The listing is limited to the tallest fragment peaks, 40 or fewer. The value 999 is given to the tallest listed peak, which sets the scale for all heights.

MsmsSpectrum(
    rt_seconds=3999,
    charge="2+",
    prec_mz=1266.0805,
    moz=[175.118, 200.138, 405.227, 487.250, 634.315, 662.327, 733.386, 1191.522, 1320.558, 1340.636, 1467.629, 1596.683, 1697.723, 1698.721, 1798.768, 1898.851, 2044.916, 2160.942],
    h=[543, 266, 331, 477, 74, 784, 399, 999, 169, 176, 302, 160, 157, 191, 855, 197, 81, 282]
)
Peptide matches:
1) TAAKDFVTTEFEPMWDAADVMR (0.99)
Mods: none | Monoisotopic mass: 2530.1508 Da | Error: -1.7 ppm | Intensity explained: 93% | Stretches of unproven order: T1-D5, P13-D16, A17-D19, V20-M21
Assignments: 1191.522 -> y10 | 1798.768 -> y15 | 662.327 -> y6 | 175.118 -> y1 | 487.250 -> b5 | 733.386 -> b7 | 405.227 -> y3 | 1467.629 -> y12 | 200.138 -> int. AK | 1698.721 -> y14 isotope | 1340.636 -> b12 | 1320.558 -> y11 | 1596.683 -> y13 | 1697.723 -> y14 | 2044.916 -> y17 | 634.315 -> b6

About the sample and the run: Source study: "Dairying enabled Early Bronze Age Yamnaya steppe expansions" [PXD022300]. Ancient dental calculus from individuals of the western Eurasian steppe, from the Eneolithic to the Late Bronze Age, was analysed by shotgun palaeoproteomics. The aim was to detect dietary milk proteins and their animal source, and to test whether dairying began at the start of the Early Bronze Age. Each run is one individual's calculus extract. Conditions of this sample: organism: Homo sapiens; material: dental calculus (ancient). Protein cleavage by trypsin. The instrument in this experiment was Q Exactive HF.